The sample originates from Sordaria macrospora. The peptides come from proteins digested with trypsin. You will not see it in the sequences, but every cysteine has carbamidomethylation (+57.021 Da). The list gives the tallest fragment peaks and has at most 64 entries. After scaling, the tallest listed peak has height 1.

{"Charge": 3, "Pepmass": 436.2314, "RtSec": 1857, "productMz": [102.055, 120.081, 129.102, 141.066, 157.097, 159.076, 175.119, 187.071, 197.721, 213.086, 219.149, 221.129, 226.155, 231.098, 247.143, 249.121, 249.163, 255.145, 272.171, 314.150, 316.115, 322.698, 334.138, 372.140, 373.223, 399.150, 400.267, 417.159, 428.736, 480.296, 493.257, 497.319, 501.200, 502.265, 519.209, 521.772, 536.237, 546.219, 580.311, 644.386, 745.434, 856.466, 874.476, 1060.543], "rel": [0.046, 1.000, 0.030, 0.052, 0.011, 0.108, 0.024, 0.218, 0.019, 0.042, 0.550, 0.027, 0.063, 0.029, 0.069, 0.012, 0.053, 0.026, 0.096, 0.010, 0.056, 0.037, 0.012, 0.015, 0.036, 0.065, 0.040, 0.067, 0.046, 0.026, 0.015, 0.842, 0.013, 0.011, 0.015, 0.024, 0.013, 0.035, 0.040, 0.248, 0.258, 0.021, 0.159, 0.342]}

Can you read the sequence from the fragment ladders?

The 3+ precursor at m/z 436.2314 corresponds to a neutral mass of 1305.672 Da.

The y ladder begins at 19.018 (water plus a proton) and is read from the C-terminus:
y1 175.119: +156.101 = R
y2 272.171: +97.052 = P
y3 400.267: +128.096 = K
y4 497.319: +97.052 = P
y5 644.386: +147.067 = F
y6 745.434: +101.048 = T
y7 874.476: +129.042 = E
y? 1060.543: +186.067 = a gap that could be W, or A + D, or E + G
Final y -> MH+: 246.14 = a gap that could be F + V

From these steps alone: [246.14][186.067]ETFPKPR.

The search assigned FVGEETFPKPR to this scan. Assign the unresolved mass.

FV accounts for the 246.14 gap (calc. 246.137).
GE accounts for the 186.067 gap (calc. 186.064).
Total: 1305.672 Da calculated, 1305.672 Da from the precursor.

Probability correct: 99%
Assigned peaks: 102.06 [Imm-E], 120.08 [Imm-F], 129.10 [internal-VG-CO], 157.10 [internal-VG], 159.08 [internal-GE-CO], 175.12 [y1], 187.07 [internal-GE], 213.09 [internal-ET-H2O], 219.15 [a2], 221.13 [internal-TF-CO], 226.16 [internal-PK], 231.10 [internal-ET], 247.14 [b2], 249.12 [internal-TF], 249.16 [y4 2+], 255.15 [y2-NH3], 272.17 [y2], 316.12 [internal-GEE], 322.70 [y5 2+], 373.22 [y6 2+], 400.27 [y3], 417.16 [internal-GEET], 428.74 [y7-H2O 2+], 480.30 [y4-NH3], 493.26 [y8-H2O 2+], 497.32 [y4], 502.27 [y8 2+], 521.77 [y9-H2O 2+], 580.31 [y10 2+], 644.39 [y5], 745.43 [y6], 856.47 [y7-H2O], 874.48 [y7], 1060.54 [y9]